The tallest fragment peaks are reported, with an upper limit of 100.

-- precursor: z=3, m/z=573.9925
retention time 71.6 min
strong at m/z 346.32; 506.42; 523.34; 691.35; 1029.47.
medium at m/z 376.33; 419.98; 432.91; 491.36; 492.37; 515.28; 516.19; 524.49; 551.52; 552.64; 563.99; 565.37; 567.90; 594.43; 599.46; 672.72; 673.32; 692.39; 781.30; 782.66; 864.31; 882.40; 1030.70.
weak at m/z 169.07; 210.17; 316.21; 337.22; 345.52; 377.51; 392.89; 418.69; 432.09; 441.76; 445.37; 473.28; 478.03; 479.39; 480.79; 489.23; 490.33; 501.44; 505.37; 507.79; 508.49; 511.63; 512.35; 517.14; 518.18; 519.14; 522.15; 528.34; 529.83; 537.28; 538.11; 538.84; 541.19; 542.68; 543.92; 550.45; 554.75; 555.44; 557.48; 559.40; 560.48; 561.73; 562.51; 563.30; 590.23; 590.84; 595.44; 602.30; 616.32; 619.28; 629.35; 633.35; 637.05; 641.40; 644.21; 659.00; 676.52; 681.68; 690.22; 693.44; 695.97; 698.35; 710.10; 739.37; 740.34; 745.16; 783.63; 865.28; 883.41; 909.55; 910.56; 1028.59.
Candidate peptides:
  (+229.16)-FTYGPSFPAFK(+229.16)	very likely, 90%
Chemical formula: C80[13C]8H124N14[15N]2O19
Calculated monoisotopic mass: 1718.9438 Da
Error: +6.9 ppm
Source protein: Ral GTPase-activating protein subunit beta (RALGAPB, Q86X10)
Species: Homo sapiens
Ion assignments: 346.32 -> y4(2+), 376.33 -> y1, 377.51 -> y1 iso1, 419.98 -> y5(2+), 432.91 -> b6-18(2+), 505.37 -> y2-18, 506.42 -> b7-18(2+), 515.28 -> b7(2+), 523.34 -> y2, 524.49 -> y2 iso1, 554.75 -> b8-18(2+), 563.99 -> b8(2+), 594.43 -> y3, 595.44 -> y3 iso1, 599.46 -> b9(2+), 672.72 -> b10(2+) or y10(2+), 691.35 -> y4, 692.39 -> y4 iso1, 698.35 -> b4, 882.40 -> b6, 883.41 -> b6 iso1, 1029.47 -> b7

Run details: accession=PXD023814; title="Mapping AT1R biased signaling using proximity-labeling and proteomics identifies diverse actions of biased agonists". The sample originates from Homo sapiens. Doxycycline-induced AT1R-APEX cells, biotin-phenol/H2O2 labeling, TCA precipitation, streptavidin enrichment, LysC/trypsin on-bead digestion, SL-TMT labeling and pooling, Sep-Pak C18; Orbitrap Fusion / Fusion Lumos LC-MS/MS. The sample: material: cells (streptavidin-enriched proximity-labeled proteins); genotype: doxycycline-inducible AT1R-APEX overexpression; extract: biotin-streptavidin enrichment; method: TMT multiplexed labeling, Orbitrap. The peptides result from digestion with trypsin. Fragmentation type: CID. Fragment m/z values are accurate only to about 0.5.